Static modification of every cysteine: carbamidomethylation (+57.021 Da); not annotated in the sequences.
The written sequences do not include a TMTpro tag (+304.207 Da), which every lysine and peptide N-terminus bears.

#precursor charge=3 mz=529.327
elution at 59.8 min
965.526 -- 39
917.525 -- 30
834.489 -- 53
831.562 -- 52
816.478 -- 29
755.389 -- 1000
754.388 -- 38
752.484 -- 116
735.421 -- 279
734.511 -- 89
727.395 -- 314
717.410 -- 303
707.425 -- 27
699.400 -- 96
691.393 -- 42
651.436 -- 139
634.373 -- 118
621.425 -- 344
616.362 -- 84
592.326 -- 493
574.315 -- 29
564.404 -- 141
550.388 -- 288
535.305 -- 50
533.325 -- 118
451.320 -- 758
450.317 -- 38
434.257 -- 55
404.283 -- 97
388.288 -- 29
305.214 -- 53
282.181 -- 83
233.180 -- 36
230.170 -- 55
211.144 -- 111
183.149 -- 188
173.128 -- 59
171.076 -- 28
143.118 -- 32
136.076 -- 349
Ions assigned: {"y1": 451.320, "y2": 564.404, "y3": 651.436, "y4": 752.484, "b1": 404.283, "b2": 533.325, "b3": 634.373, "b4": 735.421, "b5": 834.489, "b3-H2O": 616.362, "b4-H2O": 717.410, "b5-H2O": 816.478, "b6-H2O": 917.525, "a4": 707.425, "whole tag": 305.214}
First choice: VETTVTSLK
Estimated probability: 0.99
Formula: C58[13C]14H126N12[15N]4O22
Monoisotopic mass: 1584.9584 Da
Bonds covered: 8 of 8
From protein: TPD52 like 1 (Tpd52l1, A0A8I6G8U7)
Protein positions: 159-167
Neutral mass: 1584.959 Da
Likely co-fragmented peptide: ETGYPLAVK (3+, m/z 529.32): b2 535.305, y2 550.388, b3 592.326, y3 621.425, y4 734.511, b4 755.389, y5 831.562, b6 965.526

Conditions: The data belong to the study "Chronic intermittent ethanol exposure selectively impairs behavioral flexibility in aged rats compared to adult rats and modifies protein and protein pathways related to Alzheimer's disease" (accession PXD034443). Sample from Rattus norvegicus. Cleavage enzyme: trypsin. Acquisition instrument: Q Exactive HF.